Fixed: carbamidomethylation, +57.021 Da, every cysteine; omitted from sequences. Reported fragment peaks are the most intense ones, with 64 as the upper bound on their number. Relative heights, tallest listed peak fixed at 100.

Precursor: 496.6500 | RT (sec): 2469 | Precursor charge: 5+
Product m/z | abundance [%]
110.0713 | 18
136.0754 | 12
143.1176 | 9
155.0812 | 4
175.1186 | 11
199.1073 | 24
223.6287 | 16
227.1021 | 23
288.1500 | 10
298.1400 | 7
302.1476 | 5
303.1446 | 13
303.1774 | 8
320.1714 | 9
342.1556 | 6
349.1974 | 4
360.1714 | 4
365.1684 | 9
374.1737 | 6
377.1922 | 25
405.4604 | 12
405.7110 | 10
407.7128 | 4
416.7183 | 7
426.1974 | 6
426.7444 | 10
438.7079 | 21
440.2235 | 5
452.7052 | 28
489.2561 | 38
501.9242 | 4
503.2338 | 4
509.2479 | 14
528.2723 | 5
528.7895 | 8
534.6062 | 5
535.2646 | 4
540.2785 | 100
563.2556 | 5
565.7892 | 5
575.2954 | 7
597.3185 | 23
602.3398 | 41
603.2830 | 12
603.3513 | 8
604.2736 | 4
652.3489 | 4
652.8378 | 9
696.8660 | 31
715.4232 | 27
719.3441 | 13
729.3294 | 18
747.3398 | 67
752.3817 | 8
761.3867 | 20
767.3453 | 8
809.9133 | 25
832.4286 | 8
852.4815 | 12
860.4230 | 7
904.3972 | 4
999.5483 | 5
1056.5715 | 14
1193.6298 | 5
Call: YRGPESGLPEAQHGFHLLWQR isolated at M+1
Estimated confidence: strong
Modifications: none | Calculated mass: 2477.2353 Da | Cleavages seen: 16 of 20 | Organism: Homo sapiens | Residues the ladder does not order: Y1-R2, P4-E5, S6-G7, A11-Q12
Assigned peaks: imm. H at 110.07, imm. Y at 136.08, internal GP at 155.08, y1 at 175.12, internal PE-CO at 199.11, internal PE at 227.10, internal PEA at 298.14, b5^2+ at 302.15, b2-NH3 at 303.14, y2 at 303.18, b2 at 320.17, internal HGF at 342.16, a3 at 349.20, b7-H2O^2+ at 365.17, b7^2+ at 374.17, b3 at 377.19, internal PEAQ at 426.20, y6^2+ at 426.74, internal RGPE at 440.22, y3 at 489.26, y8^2+ at 528.79, y13^3+ at 540.28, internal PEAQH at 563.26, a5 at 575.30, y9^2+ at 597.32, y4 at 602.34, b5 at 603.28, y10-NH3^2+ at 652.84, y11^2+ at 696.87, y5 at 715.42, a7 at 719.34, b7-H2O at 729.33, b7 at 747.34, y12-H2O^2+ at 752.38, y12^2+ at 761.39, y13^2+ at 809.91, a8 at 832.43, y6 at 852.48, b8 at 860.42, y7 at 999.55, y8 at 1056.57, y9 at 1193.63

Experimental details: Organism(s): Homo sapiens. The enzyme used for digestion was trypsin. The fragments were produced by HCD.